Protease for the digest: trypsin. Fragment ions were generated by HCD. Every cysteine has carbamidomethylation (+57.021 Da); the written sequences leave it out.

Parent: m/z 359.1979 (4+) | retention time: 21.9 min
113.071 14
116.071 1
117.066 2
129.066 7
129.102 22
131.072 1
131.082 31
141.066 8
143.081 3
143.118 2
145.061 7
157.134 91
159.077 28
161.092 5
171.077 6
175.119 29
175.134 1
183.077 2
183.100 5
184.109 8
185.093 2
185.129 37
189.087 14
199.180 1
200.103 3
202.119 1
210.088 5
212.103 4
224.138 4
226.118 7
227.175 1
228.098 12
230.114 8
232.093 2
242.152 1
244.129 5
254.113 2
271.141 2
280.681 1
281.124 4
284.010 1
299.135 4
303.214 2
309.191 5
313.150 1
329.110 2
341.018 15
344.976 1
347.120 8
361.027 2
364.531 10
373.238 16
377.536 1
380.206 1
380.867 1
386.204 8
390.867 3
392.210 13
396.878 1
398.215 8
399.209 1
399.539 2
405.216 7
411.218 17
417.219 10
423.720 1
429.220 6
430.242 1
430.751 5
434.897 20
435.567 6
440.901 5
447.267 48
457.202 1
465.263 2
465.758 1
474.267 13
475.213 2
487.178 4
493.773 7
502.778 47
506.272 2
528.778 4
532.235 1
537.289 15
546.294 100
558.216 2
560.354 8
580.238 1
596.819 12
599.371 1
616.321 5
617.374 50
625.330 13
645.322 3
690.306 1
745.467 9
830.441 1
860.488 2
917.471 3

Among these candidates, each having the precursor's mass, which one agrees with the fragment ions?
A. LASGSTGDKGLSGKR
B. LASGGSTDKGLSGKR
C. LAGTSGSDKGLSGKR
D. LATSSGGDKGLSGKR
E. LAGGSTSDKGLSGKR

Choice C, LAGTSGSDKGLSGKR.

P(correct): 99%
Fragment annotation: 175.12 is y1; 303.21 is y2; 447.27 is y4; 224.14 is y4++; 560.35 is y5; 280.68 is y5++; 617.37 is y6; 309.19 is y6++; 745.47 is y7; 373.24 is y7++; 860.49 is y8; 430.75 is y8++; 474.27 is y9++; 502.78 is y10++; 546.29 is y11++; 364.53 is y11+++; 596.82 is y12++; 398.22 is y12+++; 625.33 is y13++; 417.22 is y13+++; 440.90 is y14+++; 185.13 is b2; 242.15 is b3; 430.24 is y4-NH3; 465.26 is y9-H2O++; 465.76 is y9-NH3++; 493.77 is y10-H2O++; 537.29 is y11-H2O++; 616.32 is y13-H2O++; 157.13 is a2; 117.07 is int SG-CO; 129.07 is int AG; 131.08 is int GT-CO; 141.07 is int GT-H2O; 145.06 is int SG; 159.08 is int GT; 161.09 is int TS-CO; 171.08 is int TS-H2O; 189.09 is int TS; 212.10 is int AGT-H2O; 230.11 is int AGT; 232.09 is int SGS; 244.13 is int DK; 347.12 is int SGSD